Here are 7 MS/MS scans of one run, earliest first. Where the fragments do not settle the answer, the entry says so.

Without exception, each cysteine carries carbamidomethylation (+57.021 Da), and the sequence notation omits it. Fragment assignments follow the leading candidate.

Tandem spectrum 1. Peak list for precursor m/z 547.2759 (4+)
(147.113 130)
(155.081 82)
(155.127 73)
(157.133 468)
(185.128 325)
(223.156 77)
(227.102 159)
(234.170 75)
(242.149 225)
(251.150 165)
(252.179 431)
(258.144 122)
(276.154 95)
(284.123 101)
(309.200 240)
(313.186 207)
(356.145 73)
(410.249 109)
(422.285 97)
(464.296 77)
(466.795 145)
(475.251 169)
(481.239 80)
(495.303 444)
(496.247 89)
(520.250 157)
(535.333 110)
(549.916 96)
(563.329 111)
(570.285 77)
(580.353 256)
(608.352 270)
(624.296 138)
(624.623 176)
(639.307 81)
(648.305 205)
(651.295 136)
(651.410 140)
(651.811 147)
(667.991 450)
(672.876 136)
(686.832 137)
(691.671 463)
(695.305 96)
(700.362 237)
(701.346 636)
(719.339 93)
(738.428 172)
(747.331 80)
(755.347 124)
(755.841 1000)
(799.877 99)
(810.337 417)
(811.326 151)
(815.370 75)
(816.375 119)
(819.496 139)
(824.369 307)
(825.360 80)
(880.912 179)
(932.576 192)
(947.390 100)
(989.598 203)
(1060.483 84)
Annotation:
y13++: 755.841
y6: 701.346
a2: 157.133
y18+++: 691.671
y17+++: 667.991
b2: 185.128
y14++: 824.369
int ALQ: 313.186
y15++: 880.912
y4: 475.251
y1: 147.113
y2-H2O: 258.144
y7: 816.375
y14+++: 549.916
int PDRNPD: 695.305
y2: 276.154
y13-NH3++: 747.331
y14-H2O++: 815.370
Peptide: LALQLHPDRNPDDPQ(deam)AQEK
Probability correct: 90%
Alternative assignments: LALQLHPDRN(deam)PDDPQAQEK (prob. 5%)
Too few site-determining ions to place the modification firmly.
PTMs: deamidation on Q15; Elemental formula: C93H148N28O33; Residues the ladder does not order: L3-Q4, P7-D12, P14-Q15, A16-Q17

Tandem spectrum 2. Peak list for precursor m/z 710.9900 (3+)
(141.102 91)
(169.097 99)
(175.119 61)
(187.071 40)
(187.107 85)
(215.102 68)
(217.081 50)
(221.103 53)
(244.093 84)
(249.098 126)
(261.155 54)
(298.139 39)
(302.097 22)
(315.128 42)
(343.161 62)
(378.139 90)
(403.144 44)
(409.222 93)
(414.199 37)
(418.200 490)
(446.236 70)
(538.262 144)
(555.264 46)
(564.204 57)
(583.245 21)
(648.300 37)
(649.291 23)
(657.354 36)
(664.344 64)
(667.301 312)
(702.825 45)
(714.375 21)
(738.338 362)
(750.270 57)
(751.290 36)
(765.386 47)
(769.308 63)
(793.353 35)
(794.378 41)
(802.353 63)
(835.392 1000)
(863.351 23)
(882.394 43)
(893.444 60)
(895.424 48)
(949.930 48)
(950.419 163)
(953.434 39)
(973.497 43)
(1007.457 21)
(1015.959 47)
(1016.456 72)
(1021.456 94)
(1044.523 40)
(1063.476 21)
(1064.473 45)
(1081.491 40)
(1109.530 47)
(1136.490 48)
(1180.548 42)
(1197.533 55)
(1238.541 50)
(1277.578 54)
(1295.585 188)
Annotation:
y7: 835.392
y7++: 418.200
y6: 738.338
y5: 667.301
b12: 1295.585
y8: 950.419
y4: 538.262
int PA: 169.097
y9: 1021.456
y3: 409.222
int PA-CO: 141.102
a2: 187.107
int DQ: 244.093
y18++ isotope: 1016.456
b2: 215.102
b6: 664.344
y14++: 802.353
b3: 343.161
y1: 175.119
b8: 893.444
b12-H2O: 1277.578
int TD: 217.081
y17-NH3++: 949.930
y10: 1136.490
b7: 765.386
y18++: 1015.959
b10: 1109.530
b10++: 555.264
int TDAD: 403.144
int DQA: 315.128
b11: 1180.548
int DA: 187.071
int PAE: 298.139
b12++: 648.300
b4: 414.199
y14-H2O++: 793.353
y5-H2O: 649.291
int DAD: 302.097
Peptide: VDQALHTQTDADPAEEYAR at M+1
Probability correct: 90%
PTMs: none; Elemental formula: C89H136N26O35; Residues the ladder does not order: Y17-A18

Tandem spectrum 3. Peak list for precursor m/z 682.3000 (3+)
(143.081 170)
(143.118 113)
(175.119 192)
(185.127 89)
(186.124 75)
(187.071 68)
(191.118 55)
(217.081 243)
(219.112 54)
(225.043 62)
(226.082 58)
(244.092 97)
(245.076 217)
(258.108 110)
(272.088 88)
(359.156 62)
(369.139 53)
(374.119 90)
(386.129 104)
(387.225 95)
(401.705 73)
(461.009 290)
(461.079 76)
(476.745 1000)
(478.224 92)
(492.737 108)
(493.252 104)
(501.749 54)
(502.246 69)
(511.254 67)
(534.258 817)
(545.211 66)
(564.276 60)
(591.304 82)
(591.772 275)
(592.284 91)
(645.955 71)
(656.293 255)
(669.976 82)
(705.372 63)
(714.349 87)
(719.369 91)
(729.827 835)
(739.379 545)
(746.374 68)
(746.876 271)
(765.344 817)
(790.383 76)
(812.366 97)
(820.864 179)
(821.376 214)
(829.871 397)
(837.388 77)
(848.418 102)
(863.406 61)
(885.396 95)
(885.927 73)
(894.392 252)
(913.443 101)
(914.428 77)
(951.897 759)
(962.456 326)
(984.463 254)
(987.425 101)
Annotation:
y7++: 476.745
y11++: 729.827
y8++: 534.258
y12++: 765.344
y15++: 951.897
y13++: 829.871
y9++: 591.772
y10++: 656.293
y14++: 894.392
int SE: 217.081
int DE: 245.076
y1: 175.119
y13-H2O++: 820.864
b2: 143.081
b3: 258.108
y6-NH3: 848.418
y16++: 987.425
int DEE: 374.119
int AD: 187.071
int AF-CO: 191.118
int AF: 219.112
b4-H2O: 369.139
Peptide: AADEEAFEDN(deam)SEEYIRR
Probability correct: 90%
PTMs: deamidation on N10; Elemental formula: C85H125N23O36; Residues the ladder does not order: S11-R16

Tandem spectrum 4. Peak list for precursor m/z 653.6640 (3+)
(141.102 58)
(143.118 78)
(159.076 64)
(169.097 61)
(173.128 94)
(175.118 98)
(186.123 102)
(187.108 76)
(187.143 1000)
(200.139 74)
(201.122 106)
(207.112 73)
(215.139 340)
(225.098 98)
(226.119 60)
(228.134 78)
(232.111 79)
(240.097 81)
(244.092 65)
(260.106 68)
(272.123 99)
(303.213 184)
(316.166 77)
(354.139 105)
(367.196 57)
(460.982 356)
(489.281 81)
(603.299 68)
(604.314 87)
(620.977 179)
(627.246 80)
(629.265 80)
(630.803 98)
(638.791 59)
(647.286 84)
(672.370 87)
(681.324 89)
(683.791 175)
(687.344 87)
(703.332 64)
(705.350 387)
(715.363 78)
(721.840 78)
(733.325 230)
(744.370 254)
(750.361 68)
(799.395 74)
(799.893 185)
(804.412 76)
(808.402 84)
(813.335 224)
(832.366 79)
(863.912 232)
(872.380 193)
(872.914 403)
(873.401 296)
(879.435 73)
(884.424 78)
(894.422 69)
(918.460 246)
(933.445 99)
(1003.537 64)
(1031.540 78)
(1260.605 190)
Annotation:
a2: 187.143
y15++: 872.914
y6: 705.350
b2: 215.139
y13++: 744.370
y8: 918.460
y15-H2O++: 863.912
y11: 1260.605
y14-NH3++: 799.893
y2: 303.213
y11++: 630.803
y12++: 687.344
y14++: 808.402
y4: 489.281
int NI: 228.134
y9: 1031.540
y7: 804.412
int VS: 187.108
y14-H2O++: 799.395
int NI-CO: 200.139
int VS-H2O: 169.097
Peptide: TIEQNIN(deam)NLNVSEADRK
Probability correct: 50%
Alternative assignments: TIEQNINN(deam)LNVSEADRK (prob. 45%)
Too few site-determining ions to place the modification firmly.

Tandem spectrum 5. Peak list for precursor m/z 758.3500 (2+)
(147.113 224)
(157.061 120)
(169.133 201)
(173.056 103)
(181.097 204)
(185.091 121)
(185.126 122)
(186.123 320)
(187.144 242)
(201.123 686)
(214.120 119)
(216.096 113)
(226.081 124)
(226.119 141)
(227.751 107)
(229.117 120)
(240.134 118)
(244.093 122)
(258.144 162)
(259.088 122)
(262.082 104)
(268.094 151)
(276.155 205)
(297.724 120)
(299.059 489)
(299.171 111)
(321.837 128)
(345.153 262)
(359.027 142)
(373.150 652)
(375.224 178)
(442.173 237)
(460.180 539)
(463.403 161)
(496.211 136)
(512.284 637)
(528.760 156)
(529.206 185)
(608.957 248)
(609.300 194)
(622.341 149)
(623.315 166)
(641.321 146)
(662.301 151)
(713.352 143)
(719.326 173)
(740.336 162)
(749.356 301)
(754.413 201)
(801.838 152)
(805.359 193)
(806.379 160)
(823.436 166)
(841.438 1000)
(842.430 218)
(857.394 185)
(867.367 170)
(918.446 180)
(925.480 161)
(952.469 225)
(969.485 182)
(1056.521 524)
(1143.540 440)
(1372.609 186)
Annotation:
y7: 841.438
int SL: 201.123
b3: 373.150
y4: 512.284
b4: 460.180
y9: 1056.521
precursor-H2O++: 749.356
a3: 345.153
b4-H2O: 442.173
y8-NH3: 952.469
y1: 147.113
y2: 276.155
y6: 754.413
b8-H2O: 857.394
b5-H2O: 529.206
y8: 969.485
y3: 375.224
y7-H2O: 823.436
y5-H2O: 623.315
y2-H2O: 258.144
y9++: 528.760
y5: 641.321
b2: 226.081
int VE: 229.117
int SQ: 216.096
Peptide: (pyro)-QNFSSQSLEHVEK
Probability correct: 90%
PTMs: cyclisation to pyroglutamate on the N-terminus; Elemental formula: C65H98N18O24; Residues the ladder does not order: Q1-N2

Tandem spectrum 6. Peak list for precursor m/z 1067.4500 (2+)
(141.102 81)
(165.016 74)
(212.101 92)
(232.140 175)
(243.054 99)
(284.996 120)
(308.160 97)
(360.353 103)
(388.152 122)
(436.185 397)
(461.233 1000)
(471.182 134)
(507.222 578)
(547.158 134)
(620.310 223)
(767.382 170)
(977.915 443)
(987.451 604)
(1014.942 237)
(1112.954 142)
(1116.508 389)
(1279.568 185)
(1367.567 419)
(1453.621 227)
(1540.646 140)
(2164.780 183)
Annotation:
y8: 987.451
y4: 507.222
y3: 436.185
y9: 1116.508
y12: 1453.621
y5: 620.310
y10: 1279.568
y6: 767.382
y13: 1540.646
Peptide: (ac)-M(ox)QFESSSYEGYFLACEK
Probability correct: 90%
PTMs: acetylation on the N-terminus and oxidation on M1; Elemental formula: C94H132N20O33S2; Residues the ladder does not order: M1-E4, G10-Y11, C15-K17

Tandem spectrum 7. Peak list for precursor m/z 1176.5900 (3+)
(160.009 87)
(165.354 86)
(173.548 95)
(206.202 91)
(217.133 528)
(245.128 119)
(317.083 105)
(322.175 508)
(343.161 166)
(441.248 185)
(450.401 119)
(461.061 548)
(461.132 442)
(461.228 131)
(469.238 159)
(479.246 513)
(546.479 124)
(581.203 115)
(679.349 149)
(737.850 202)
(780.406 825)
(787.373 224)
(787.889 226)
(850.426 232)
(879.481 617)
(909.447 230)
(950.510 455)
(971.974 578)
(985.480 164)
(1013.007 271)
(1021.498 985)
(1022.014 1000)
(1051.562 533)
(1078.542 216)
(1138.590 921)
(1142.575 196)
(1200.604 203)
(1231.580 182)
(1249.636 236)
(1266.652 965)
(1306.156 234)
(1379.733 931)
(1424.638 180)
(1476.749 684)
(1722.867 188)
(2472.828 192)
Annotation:
y13: 1266.652
y14: 1379.733
y12: 1138.590
y8: 780.406
y9: 879.481
y11: 1051.562
int PF-CO: 217.133
y5: 479.246
y10: 950.510
y13-NH3: 1249.636
b11-NH3: 1200.604
int ENV: 343.161
y5-H2O: 461.228
int PF: 245.128
Peptide: (ac)-QIPFPSGTPLHANSMVSENVIQSTAVTTVSSGTK
Probability correct: 90%
PTMs: acetylation on the N-terminus; Elemental formula: C152H247N41O53S; Residues the ladder does not order: Q1-V20, T27-V29, S30-K34

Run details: Organism: Homo sapiens. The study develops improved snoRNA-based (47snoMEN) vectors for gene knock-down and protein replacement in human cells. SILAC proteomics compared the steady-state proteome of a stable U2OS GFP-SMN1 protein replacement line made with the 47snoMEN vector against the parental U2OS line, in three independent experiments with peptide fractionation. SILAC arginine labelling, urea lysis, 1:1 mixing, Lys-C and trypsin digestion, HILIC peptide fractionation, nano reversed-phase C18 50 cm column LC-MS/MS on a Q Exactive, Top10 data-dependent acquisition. Experimental condition: strain: U2OS; material: whole cell lysate; method: SILAC (light vs heavy arginine), Q Exactive Top10 DDA. Digestion protease: trypsin. MS2 fragmentation method: HCD.